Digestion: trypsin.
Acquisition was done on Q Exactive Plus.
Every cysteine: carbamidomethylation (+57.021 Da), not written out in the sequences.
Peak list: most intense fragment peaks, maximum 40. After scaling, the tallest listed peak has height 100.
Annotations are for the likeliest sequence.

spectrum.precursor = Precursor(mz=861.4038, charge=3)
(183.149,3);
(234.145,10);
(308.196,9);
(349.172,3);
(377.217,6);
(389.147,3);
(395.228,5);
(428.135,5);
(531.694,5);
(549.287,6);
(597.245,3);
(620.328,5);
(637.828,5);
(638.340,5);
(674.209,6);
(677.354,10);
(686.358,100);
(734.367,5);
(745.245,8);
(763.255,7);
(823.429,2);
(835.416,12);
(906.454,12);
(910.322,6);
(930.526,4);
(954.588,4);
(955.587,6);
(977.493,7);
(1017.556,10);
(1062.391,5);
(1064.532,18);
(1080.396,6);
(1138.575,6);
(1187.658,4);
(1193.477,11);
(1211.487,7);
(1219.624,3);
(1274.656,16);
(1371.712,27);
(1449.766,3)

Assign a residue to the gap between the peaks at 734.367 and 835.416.
Difference 101.049, in line with threonine (T) (residue mass 101.048).

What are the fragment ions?
234.145  y2 +SK
349.172  y3 +D
549.287  y5 +SL
620.328  y6 +A
734.367  y7 +N
835.416  y8 +T
906.454  y9 +A
977.493  y10 +A
1064.532  y11 +S
1274.656  y13 +PI
637.828  y13^2
1371.712  y14 +P
686.358  y14^2
763.255  b8
910.322  b9 +F
1211.487  b12 +TSL
677.354  y14-H2O^2
674.209  b7-H2O
745.245  b8-H2O
1080.396  b11-H2O
1193.477  b12-H2O
308.196  internal LPP
395.228  internal SLPP

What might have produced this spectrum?
1) EGGSDMDAFTSLPPISAATNASLDSK [very high, 99%]
Probably mixed in: LCDFGISGQLVDSIAK (2+, m/z 861.94): b3 389.147, y9 930.526, y10 1017.556, y12 1187.658, y14 1449.766